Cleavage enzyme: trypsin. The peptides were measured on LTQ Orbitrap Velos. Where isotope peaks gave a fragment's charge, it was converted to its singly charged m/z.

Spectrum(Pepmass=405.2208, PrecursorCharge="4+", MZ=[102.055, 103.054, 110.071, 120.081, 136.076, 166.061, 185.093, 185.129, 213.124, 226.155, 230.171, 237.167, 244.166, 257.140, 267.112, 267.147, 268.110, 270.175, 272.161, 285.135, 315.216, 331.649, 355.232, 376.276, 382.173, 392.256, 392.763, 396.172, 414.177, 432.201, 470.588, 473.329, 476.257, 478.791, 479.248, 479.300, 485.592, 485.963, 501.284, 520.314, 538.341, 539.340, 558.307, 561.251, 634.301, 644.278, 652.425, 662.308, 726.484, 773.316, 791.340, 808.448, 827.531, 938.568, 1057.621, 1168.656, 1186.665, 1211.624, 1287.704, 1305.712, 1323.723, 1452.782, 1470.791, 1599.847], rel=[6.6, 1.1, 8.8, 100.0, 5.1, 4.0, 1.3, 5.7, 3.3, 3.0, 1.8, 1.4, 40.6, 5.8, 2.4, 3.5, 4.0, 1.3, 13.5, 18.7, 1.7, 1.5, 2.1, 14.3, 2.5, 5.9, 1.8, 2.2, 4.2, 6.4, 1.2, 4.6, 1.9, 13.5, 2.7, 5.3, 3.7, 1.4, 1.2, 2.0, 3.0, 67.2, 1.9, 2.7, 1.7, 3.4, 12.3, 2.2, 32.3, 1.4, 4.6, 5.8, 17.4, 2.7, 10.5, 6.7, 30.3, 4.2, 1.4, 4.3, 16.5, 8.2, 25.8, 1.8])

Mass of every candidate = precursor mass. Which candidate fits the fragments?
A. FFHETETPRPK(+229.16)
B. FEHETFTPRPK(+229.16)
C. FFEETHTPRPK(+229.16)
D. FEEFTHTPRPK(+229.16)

Answer: A
How many b and y ions does each candidate match? 16 for A, 11 for B, 10 for C and 9 for D.

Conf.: 99%
Peak identities:
120.081 imm(F)
726.484 y4
1186.665 y8
1470.791 y10
285.135 internal-FH
827.531 y5
1323.723 y9
376.276 y1
478.791 y6++
1057.621 y7
110.071 imm(H)
1452.782 y10-H2O
1168.656 y8-H2O
102.055 imm(E)
432.201 b3
257.140 internal-FH-CO
791.340 b6
473.329 y2
1305.712 y9-H2O
414.177 internal-FHE
267.147 a2
644.278 b5-H2O
938.568 y6-H2O
561.251 b4
396.172 b6++
355.232 y4-NH3++
520.314 y7-H2O++
230.171 whole tag
315.216 y3++
331.649 b5++
237.167 y2++